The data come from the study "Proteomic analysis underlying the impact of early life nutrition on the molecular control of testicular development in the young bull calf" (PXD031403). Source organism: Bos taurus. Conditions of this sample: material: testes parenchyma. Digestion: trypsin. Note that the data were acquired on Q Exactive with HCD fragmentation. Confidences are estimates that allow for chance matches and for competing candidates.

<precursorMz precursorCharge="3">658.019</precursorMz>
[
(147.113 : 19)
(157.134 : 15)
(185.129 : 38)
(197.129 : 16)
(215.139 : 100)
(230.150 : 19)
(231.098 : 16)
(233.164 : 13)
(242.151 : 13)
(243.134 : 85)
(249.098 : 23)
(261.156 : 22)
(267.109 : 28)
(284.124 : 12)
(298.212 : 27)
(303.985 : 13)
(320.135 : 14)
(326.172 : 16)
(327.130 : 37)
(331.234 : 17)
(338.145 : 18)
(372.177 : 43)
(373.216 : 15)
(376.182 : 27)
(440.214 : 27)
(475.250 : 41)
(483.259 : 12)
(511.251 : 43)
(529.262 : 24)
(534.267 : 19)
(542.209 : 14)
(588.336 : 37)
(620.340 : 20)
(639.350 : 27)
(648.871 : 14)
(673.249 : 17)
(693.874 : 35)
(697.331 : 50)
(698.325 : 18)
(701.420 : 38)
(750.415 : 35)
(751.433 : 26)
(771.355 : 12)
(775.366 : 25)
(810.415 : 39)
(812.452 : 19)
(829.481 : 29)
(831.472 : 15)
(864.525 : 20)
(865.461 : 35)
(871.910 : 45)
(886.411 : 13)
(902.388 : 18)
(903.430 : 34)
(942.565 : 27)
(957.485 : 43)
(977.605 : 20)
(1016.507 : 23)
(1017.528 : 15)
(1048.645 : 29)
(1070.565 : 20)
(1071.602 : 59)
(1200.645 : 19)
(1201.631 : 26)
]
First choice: EITELFSQLHVSSKPEK, 0.90
Modified residues: none; Formula: C88H142N22O29; Calculated monoisotopic mass: 1971.0313 Da; Share of listed intensity explained: 23%; Bond coverage: 6 of 16; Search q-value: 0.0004; Observed mass: 1971.035 Da
Annotation: 147.113: y1, 215.139: a2, 242.151: y4-18(2+), 243.134: b2, 326.172: b3-18, 588.336: y5, 620.340: y11(2+), 693.874: y12(2+), 750.415: y13(2+), 865.461: y15(2+)
Probable co-eluting peptide: IEELQLIVNDK, 2+, precursor 657.37. Ions: 372.177: b3, 376.182: y3, 475.250: y4, 701.420: y6, 829.481: y7, 942.565: y8, 1071.602: y9, 1200.645: y10